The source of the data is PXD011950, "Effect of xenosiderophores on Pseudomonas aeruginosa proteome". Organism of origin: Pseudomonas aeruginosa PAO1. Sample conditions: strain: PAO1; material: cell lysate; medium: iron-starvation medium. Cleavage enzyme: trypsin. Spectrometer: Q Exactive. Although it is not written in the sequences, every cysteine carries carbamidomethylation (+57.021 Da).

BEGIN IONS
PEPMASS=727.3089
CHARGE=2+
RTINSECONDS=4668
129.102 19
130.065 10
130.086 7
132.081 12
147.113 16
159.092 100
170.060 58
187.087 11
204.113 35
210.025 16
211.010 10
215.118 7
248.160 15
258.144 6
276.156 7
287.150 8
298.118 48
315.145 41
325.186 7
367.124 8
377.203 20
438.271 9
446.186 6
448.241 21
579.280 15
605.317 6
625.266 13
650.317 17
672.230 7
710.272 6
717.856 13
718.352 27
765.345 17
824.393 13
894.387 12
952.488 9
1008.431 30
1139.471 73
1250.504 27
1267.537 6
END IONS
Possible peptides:
- WQMNEDAMATEK (0.99)
Modifications: none
Chemical formula: C60H92N16O22S2
Calculated monoisotopic mass: 1452.6014 Da
Precursor error: +1.3 ppm
Explained intensity: 65%
Bonds covered: 11 of 11
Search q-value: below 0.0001
Source protein: Transaldolase (tal, Q9I047)
Residues: 273-284
Neutral mass: 1452.603 Da
Order not shown by the fragments: none
What each peak is: 147.11 is y1 +K | 276.16 is y2 +E | 377.20 is y3 +T | 448.24 is y4 +A | 579.28 is y5 +M | 650.32 is y6 +A | 765.35 is y7 +D | 894.39 is y8 +E | 1008.43 is y9 +N | 1139.47 is y10 +M | 1267.54 is y11 +Q | 315.15 is b2 +WQ | 446.19 is b3 +M | 129.10 is y1-H2O | 130.09 is y1-NH3 | 258.14 is y2-H2O | 1250.50 is y11-NH3 | 625.27 is y11-H2O++ | 298.12 is b2-NH3 | 287.15 is a2 | 159.09 is Imm-W